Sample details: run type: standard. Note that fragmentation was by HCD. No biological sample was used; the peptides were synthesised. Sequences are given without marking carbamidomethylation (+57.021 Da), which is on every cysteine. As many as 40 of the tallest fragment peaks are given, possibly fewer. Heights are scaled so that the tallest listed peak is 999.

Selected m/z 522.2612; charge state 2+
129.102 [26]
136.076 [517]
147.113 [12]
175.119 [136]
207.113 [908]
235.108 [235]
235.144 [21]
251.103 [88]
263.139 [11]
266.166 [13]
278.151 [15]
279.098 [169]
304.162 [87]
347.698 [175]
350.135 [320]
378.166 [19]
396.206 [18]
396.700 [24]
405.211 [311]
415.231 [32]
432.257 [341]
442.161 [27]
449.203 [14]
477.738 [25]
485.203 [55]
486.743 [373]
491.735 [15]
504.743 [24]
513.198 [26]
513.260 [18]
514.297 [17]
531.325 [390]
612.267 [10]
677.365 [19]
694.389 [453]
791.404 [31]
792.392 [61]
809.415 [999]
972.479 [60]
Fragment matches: Y immonium (136.076), y1 (175.119), a2 (207.113), b2 (235.108), int. YV-CO (235.144), int. YD-CO (251.103), int. YV (263.139), y4^2+ (266.166), int. YD (279.098), y2 (304.162), y5^2+ (347.698), b3 (350.135), int. DYV (378.166), y6-H2O^2+ (396.206), y6-NH3^2+ (396.700), y6^2+ (405.211), y3-NH3 (415.231), y3 (432.257), int. YDY (442.161), y7-H2O^2+ (477.738), a4 (485.203), y7^2+ (486.743), b4 (513.198), precursor-H2O^2+ (513.260), y4-NH3 (514.297), y4 (531.325), b5 (612.267), y5-NH3 (677.365), y5 (694.389), y6-H2O (791.404), y6-NH3 (792.392), y6 (809.415), y7 (972.479)
Peptide: AYDYVKER
Posterior probability: 0.99
Elemental formula: C47H70N12O15; Calculated mass: 1042.5084 Da; Bond coverage: 7 of 7; Observed mass: 1042.508 Da; Order not shown by the fragments: none